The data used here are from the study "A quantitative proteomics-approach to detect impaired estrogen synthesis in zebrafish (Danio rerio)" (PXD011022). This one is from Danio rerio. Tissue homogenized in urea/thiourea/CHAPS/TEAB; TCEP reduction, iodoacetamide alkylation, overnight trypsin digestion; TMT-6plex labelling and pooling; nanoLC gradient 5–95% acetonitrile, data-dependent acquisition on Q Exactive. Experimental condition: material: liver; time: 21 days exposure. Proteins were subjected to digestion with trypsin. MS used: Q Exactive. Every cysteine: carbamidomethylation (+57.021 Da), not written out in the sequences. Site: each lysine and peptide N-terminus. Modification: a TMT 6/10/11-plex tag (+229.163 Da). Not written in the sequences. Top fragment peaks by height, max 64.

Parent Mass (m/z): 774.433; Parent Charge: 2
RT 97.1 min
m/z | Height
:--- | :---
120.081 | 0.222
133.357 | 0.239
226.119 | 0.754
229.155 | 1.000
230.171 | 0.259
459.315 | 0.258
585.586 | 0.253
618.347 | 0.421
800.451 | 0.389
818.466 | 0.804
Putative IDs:
1) TGVMISIPQYPL (0.80)
Ion assignments: y2 229.16, b6 818.47, PQ internal 226.12, b4 618.35, b6-H2O 800.45, intact tag 230.17, a3 459.32